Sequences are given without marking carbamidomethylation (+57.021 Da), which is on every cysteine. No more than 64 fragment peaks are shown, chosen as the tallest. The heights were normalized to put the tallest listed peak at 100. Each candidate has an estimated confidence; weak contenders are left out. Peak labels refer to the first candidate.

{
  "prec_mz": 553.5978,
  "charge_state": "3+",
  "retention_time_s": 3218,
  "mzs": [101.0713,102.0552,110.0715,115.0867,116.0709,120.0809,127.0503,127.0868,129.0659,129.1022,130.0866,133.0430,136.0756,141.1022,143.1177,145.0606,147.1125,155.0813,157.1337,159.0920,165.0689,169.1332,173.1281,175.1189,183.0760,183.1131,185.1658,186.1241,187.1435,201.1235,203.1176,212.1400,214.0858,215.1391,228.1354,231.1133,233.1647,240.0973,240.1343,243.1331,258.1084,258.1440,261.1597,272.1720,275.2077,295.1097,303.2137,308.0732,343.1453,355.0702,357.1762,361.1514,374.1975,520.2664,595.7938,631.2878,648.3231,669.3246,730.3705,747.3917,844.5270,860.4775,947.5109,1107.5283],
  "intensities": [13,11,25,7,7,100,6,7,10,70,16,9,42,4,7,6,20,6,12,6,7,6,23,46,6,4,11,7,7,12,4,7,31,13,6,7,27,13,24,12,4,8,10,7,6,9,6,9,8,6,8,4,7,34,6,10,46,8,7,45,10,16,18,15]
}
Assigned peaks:
y1: 175.1189
y2: 303.2137
y4: 520.2664
y5: 648.3231
y6: 747.3917
y6++: 374.1975
y7: 860.4775
y8: 947.5109
y9: 1107.5283
b2: 145.0606
b3: 258.1440
y6-NH3: 730.3705
b2-H2O: 127.0503
b3-H2O: 240.1343
SL-CO internal: 173.1281
SL-H2O internal: 183.1131
SL internal: 201.1235
VQ internal: 228.1354
LF-CO internal: 233.1647
LF internal: 261.1597
FM(ox) internal: 295.1097
M(ox)C internal: 308.0732
CSI-H2O internal: 343.1453
CSI internal: 361.1514
immonium Q: 101.0713
immonium F: 120.0809
immonium C(cam): 133.0430
Likeliest peptide: GSLFM(ox)CSIVQGCKR
Probability: 99%
Mods: oxidation on M5 | Molecular formula: C68H115N21O21S3 | Calculated monoisotopic mass: 1657.7739 Da | Precursor error: -1.4 ppm | Explained intensity: 54% | Cleavages seen: 10 of 13 | Source protein: E3 ubiquitin-protein ligase Hakai (CBLL1, Q75N03) | Species: Homo sapiens | Measured neutral mass: 1657.772 Da

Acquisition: Origin (species): Homo sapiens. Conditions of this sample: strain: primary human umbilical vein endothelial cells (HUVEC); material: cells; extract: nuclear protein fraction; treatment: untreated control; method: Q Exactive, data-dependent label-free. Proteolytic enzyme: trypsin. The fragmentation method was HCD.